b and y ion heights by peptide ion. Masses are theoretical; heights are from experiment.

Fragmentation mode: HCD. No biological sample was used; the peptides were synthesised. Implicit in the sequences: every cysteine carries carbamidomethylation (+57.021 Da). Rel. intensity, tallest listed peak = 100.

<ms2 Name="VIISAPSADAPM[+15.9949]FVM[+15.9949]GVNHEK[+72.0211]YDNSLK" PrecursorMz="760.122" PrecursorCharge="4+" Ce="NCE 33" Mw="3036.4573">
<masses>147.113 213.160 260.197 326.244 347.229 413.276 461.272 603.293 660.315 739.362 934.946 939.478 1068.521 1205.580 1319.623 1475.713 1622.748 1868.885</masses>
<heights>39 100 8 11 6 7 19 7 4 11 6 13 13 6 12 6 11 16</heights>
<annotation>"y1" "b2" "y2" "b3" "y3" "b4" "y4" "y9(2+)" "y10(2+)" "y6" "y15(2+)" "y7" "y8" "y9" "y10" "y12" "y13" "y15"</annotation>
</ms2>

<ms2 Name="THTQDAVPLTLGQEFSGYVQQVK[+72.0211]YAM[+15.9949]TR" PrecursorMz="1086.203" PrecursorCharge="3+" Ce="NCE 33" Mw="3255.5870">
<masses>175.119 212.105 239.114 276.167 292.127 340.162 377.180 423.202 425.706 429.213 468.220 494.239 532.772 583.247 617.825 654.284 657.302 746.376 753.353 766.382 850.405 857.419 883.433 956.487 963.489 1064.537 1084.546 1087.032 1177.621 1212.604 1234.643 1311.673 1362.701 1474.736 1491.744 1531.757 1618.789 1638.812 1765.858 1894.900</masses>
<heights>9 2 23 10 1 8 1 12 1 1 4 21 1 13 1 38 35 3 100 1 2 33 1 20 11 8 18 1 8 27 4 13 4 4 3 10 7 1 3 1</heights>
<annotation>"y1" "y3(2+)" "b2" "y2" "b5(2+)" "b3" "b7(2+)" "y3" "b8(2+)" "y6(2+)" "b4" "y4" "b10(2+)" "b5" "b12(2+)" "b6" "y5" "b14(2+)" "b7" "y12(2+)" "b8" "y6" "y14(2+)" "y7" "b9" "b10" "y8" "b20(2+)" "b11" "y9" "b12" "y10" "b13" "y11" "b14" "y12" "y13" "b15" "y14" "y15"</annotation>
</ms2>

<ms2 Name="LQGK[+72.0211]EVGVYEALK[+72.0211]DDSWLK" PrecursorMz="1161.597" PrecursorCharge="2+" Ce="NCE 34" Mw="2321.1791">
<masses>147.113 242.150 260.197 299.171 446.276 499.287 533.308 588.301 628.330 648.335 727.398 763.362 784.420 883.488 963.478 1076.562 1147.599 1276.642 1439.705 1538.774 1595.795 1694.864 1823.906</masses>
<heights>21 88 24 31 23 31 52 7 25 44 6 52 5 7 57 51 55 39 97 15 100 35 17</heights>
<annotation>"y1" "b2" "y2" "b3" "y3" "b4" "y4" "b10(2+)" "b5" "y5" "b6" "y6" "b7" "b8" "y7" "y8" "y9" "y10" "y11" "y12" "y13" "y14" "y15"</annotation>
</ms2>

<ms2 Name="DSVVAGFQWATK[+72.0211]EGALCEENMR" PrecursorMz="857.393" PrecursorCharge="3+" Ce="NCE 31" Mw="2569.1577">
<masses>175.119 203.066 302.135 306.159 401.203 420.202 472.240 511.723 529.262 549.245 676.330 678.288 790.856 804.389 883.895 990.468 1049.970 1061.505 1079.461 1133.010 1362.669 1619.770</masses>
<heights>26 24 100 7 64 24 21 3 7 40 12 49 4 3 5 9 5 6 38 1 2 1</heights>
<annotation>"y1" "b2" "b3" "y2" "b4" "y3" "b5" "y8(2+)" "b6" "y4" "b7" "y5" "y13(2+)" "b8" "y14(2+)" "b9" "y17(2+)" "b10" "y9" "b20(2+)" "b12" "b15"</annotation>
</ms2>

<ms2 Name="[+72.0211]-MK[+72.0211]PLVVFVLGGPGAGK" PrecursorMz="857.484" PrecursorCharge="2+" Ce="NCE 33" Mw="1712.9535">
<masses>147.113 204.069 204.134 275.171 332.193 404.185 429.246 486.267 501.238 543.289 614.322 656.373 713.390 755.441 755.953 812.459 902.509 1001.578 1100.646 1310.783</masses>
<heights>20 11 18 9 5 71 42 43 21 100 13 53 15 20 7 8 62 57 30 84</heights>
<annotation>"y1" "b1" "y2" "y3" "y4" "b2" "y5" "y6" "b3" "y7" "b4" "y8" "b5" "y9" "y15(2+)" "b6" "y10" "y11" "y12" "y14"</annotation>
</ms2>

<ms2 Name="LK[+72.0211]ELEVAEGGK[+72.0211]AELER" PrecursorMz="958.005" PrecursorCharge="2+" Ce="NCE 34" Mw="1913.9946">
<masses>175.119 304.162 314.207 417.246 443.250 546.288 556.334 617.325 685.364 685.377 784.445 817.441 874.463 931.484 1060.527 1131.564 1230.632 1359.675 1472.759 1601.802</masses>
<heights>21 6 56 11 68 8 11 12 7 7 3 4 11 58 41 100 54 41 29 32</heights>
<annotation>"y1" "y2" "b2" "y3" "b3" "y4" "b4" "y5" "b12(2+)" "b5" "b6" "y6" "y7" "y8" "y9" "y10" "y11" "y12" "y13" "y14"</annotation>
</ms2>

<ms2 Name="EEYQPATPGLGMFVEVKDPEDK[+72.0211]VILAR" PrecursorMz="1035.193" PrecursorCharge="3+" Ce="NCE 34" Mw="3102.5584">
<masses>175.119 246.156 259.092 359.240 422.156 472.324 678.380 771.509 886.536 915.504 1066.077 1112.631 1143.114 1193.638 1227.658 1229.156 1277.683 1355.753 1454.821 1583.864 1682.932 1830.001</masses>
<heights>28 7 47 5 6 5 5 26 6 5 5 100 62 7 31 5 39 31 14 17 8 6</heights>
<annotation>"y1" "y2" "b2" "y3" "b3" "y4" "y11(2+)" "y6" "y7" "y15(2+)" "y18(2+)" "y9" "y20(2+)" "y21(2+)" "y10" "y22(2+)" "y23(2+)" "y11" "y12" "y13" "y14" "y15"</annotation>
</ms2>

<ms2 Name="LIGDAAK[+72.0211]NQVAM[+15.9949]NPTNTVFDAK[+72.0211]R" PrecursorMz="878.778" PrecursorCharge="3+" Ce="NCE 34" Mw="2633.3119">
<masses>175.119 227.175 284.197 375.235 399.224 446.272 492.261 541.298 541.796 561.299 610.817 708.367 741.414 807.436 908.484 983.516 1022.527 1082.584 1123.574 1153.621 1204.579 1220.627 1334.670 1481.705</masses>
<heights>66 21 5 10 7 54 10 7 6 22 10 100 9 46 51 14 54 14 29 8 12 78 27 10</heights>
<annotation>"y1" "b2" "b3" "y2" "b4" "y3" "b9(2+)" "b6" "b10(2+)" "y4" "y10(2+)" "y5" "b7" "y6" "y7" "b9" "y8" "b10" "y9" "b11" "y21(2+)" "y10" "y11" "y12"</annotation>
</ms2>

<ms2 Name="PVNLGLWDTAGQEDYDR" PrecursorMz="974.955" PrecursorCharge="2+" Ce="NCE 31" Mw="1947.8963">
<masses>175.119 197.128 290.146 311.171 424.255 453.209 477.202 481.277 527.725 568.236 594.361 697.279 734.821 763.331 780.440 819.873 825.337 876.895 882.359 895.467 953.396 996.515 1054.444 1067.552 1124.573 1169.471 1252.632 1355.550 1381.675 1468.634 1496.702 1525.655 1638.740 1752.782 1774.792 1851.851</masses>
<heights>29 42 5 100 16 25 1 20 1 9 10 6 1 1 2 1 5 1 21 4 17 1 28 1 1 34 1 41 1 13 1 28 5 4 1 1</heights>
<annotation>"y1" "b2" "y2" "b3" "b4" "y3" "y8(2+)" "b5" "y9(2+)" "y4" "b6" "y5" "y12(2+)" "y13(2+)" "b7" "y14(2+)" "y6" "y15(2+)" "y7" "b8" "y8" "b9" "y9" "b10" "b11" "y10" "b12" "y11" "b13" "y12" "b14" "y13" "y14" "y15" "b16" "y16"</annotation>
</ms2>

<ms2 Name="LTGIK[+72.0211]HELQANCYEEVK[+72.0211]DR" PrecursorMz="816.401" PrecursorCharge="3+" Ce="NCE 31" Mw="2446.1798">
<masses>175.119 215.139 245.635 272.160 290.146 295.169 361.713 385.245 426.235 482.777 490.262 505.743 546.806 582.325 585.361 589.330 639.346 718.373 722.420 847.416 851.462 964.546 1010.479 1031.979 1092.605 1117.031 1137.041 1163.642 1170.510 1277.685 1284.552</masses>
<heights>45 41 1 8 20 7 3 5 3 3 69 1 14 9 3 47 9 79 19 100 22 24 78 1 18 1 9 13 1 9 1</heights>
<annotation>"y1" "b2" "y3(2+)" "b3" "y2" "y4(2+)" "b6(2+)" "b4" "b7(2+)" "b8(2+)" "y3" "y7(2+)" "b9(2+)" "b10(2+)" "b5" "y4" "b11(2+)" "y5" "b6" "y6" "b7" "b8" "y7" "y15(2+)" "b9" "y17(2+)" "b18(2+)" "b10" "y8" "b11" "y9"</annotation>
</ms2>